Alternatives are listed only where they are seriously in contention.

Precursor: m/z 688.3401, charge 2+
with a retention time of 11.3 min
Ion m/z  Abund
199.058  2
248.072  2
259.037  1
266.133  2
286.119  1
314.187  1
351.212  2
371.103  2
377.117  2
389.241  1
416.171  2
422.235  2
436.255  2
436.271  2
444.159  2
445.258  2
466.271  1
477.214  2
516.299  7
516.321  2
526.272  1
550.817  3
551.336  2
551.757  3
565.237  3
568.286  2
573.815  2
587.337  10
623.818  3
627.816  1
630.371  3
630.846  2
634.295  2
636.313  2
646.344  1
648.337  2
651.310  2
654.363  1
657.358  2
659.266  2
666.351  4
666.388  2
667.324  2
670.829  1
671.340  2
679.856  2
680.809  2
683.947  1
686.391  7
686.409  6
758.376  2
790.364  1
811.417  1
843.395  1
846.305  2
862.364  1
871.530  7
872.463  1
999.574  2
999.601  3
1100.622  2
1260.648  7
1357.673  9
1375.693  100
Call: DC(cam)TQK(cam)VAAGNVR
Certainty: 0.90
Modified residues: carbamidomethylation on C2 and carbamidomethylation on K5
Theoretical neutral mass: 1374.6674 Da
Cleavages seen: 9 of 11
Neutral mass: 1374.666 Da
Assignments:
445.26 y(4)
516.30 y(5)
587.34 y(6)
686.39 y(7)
871.53 y(8)
436.26 y(8)++
999.57 y(9)
1100.62 y(10)
550.82 y(10)++
1260.65 y(11)
377.12 b(3)
551.76 b(10)++
248.07 a(2)
1375.69 precursor

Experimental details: organism=Arabidopsis thaliana. Experimental condition: material: seedlings; time: 10 days; extract: anti-GFP immunoprecipitation. Protein digestion was performed with trypsin. Instrument: timsTOF Pro (fragmentation by CID).